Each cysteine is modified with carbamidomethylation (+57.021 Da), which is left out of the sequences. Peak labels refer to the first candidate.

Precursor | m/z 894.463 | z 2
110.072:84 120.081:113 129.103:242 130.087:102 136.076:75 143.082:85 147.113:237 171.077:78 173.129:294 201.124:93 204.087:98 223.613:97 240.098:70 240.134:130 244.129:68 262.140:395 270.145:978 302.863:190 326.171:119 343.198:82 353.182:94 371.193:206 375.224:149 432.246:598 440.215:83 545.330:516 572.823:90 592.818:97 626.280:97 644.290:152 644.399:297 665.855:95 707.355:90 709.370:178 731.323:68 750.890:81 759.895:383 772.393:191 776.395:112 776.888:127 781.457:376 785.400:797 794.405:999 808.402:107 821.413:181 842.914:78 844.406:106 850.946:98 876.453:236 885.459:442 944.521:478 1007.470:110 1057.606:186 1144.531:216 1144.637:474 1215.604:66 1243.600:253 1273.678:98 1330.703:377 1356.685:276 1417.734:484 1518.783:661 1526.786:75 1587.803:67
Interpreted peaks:
110.072,imm. H
129.103,y1-H2O
130.087,y1-NH3
136.076,imm. Y
143.082,int(S[Dehydrated]T-CO)
147.113,y1
171.077,int(S[Dehydrated]T)
173.129,a2
201.124,b2
244.129,y2-H2O
262.140,y2
270.145,b3
343.198,a4
353.182,b4-H2O
371.193,b4
375.224,y3
432.246,y4
440.215,b5-H2O
545.330,y5
572.823,y10^2
626.280,b7-H2O
644.290,b7
644.399,y6
665.855,y12^2
707.355,b14^2
709.370,y13^2
731.323,b8
750.890,y14-H2O^2
759.895,y14^2
781.457,y7
785.400,y15-H2O^2
794.405,y15^2
821.413,b16^2
844.406,b9
850.946,y16^2
885.459,precursor-H2O^2
944.521,y8
1007.470,b10
1057.606,y9
1144.531,b11
1144.637,y10
1215.604,a12
1243.600,b12
1273.678,y11
1330.703,y12
1356.685,b13
1417.734,y13
1518.783,y14
1526.786,b15
1587.803,y15
Call: SLS[Dehydrated]TSGESLYHVLGLDK (0.80); or SLST[Dehydrated]SGESLYHVLGLDK (0.05)
Too few site-determining ions to place the modification firmly.
Observed mass: 1786.911 Da

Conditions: The biological material was derived from Homo sapiens. The sample: material: brain tissue, entorhinal cortex; clinical group: Alzheimer's disease (Braak stage III-IV); extract: Fe(III)-IMAC phosphopeptide enrichment. The digest was prepared with trypsin. For these measurements the instrument was Q Exactive HF and fragmentation was done by HCD.